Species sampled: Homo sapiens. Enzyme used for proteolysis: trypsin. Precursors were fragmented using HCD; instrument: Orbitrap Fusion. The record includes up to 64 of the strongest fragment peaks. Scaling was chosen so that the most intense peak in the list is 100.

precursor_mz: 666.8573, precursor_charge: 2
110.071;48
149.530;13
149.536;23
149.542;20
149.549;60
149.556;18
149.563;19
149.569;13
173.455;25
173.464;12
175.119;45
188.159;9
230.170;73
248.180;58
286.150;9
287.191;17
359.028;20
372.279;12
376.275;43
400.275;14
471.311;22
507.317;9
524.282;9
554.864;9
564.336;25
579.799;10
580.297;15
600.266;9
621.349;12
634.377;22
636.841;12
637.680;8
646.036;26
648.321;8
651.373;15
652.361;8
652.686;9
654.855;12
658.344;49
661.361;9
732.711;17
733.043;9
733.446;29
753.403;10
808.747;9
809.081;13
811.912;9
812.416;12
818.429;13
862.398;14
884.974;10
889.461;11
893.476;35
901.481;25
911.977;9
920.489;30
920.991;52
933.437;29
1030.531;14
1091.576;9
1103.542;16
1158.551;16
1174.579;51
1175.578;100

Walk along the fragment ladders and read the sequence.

Precursor (2+) at m/z 666.8573: neutral mass 1331.700 Da.

We read the y series from the C-terminus, starting from water plus a proton (19.018):
y1 175.119: +156.101 = R
y 600.266: +425.147 = residues left unassigned
y 862.398: +262.132 = a gap consistent with V + Y
y 933.437: +71.039 = A
MH+ minus the last y ion: 399.27 = a gap consistent with A + V, or G + L/I, after taking off the terminal +229.16

b ladder, read from the N-terminal end, beginning with a proton (1.007):
b1 287.191: +286.184 = G with the terminal +229.16
b2 400.275: +113.084 = L/I
b3 471.311: +71.036 = A
b4 634.377: +163.066 = Y
b5 733.446: +99.069 = V
b6 893.476: +160.030 = C(+57.02)
b7 1030.531: +137.055 = H
Beyond the last b ion, up to the whole peptide (MH+, less water): 284.17 = a gap consistent with Q + R

Joining the ladders at b 1030.531 and y 175.119: 128.06 = Q

(+229.16)-GLAYVC(+57.02)HQR matches; calculated mass 1331.697 Da. Note that the steps do not separate L from I.

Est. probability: 0.99
Fragment matches: 230.170 (cleaved tag), 658.344 (prec-NH3 2+), 110.071 (imm(H)), 175.119 (y1), 893.476 (b6), 733.446 (b5), 933.437 (y7), 471.311 (b3), 634.377 (b4), 287.191 (b1), 580.297 (b8 2+ iso1), 400.275 (b2), 862.398 (y6), 1030.531 (b7), 372.279 (a2), 579.799 (b8 2+), 286.150 (y2-NH3), 600.266 (y4)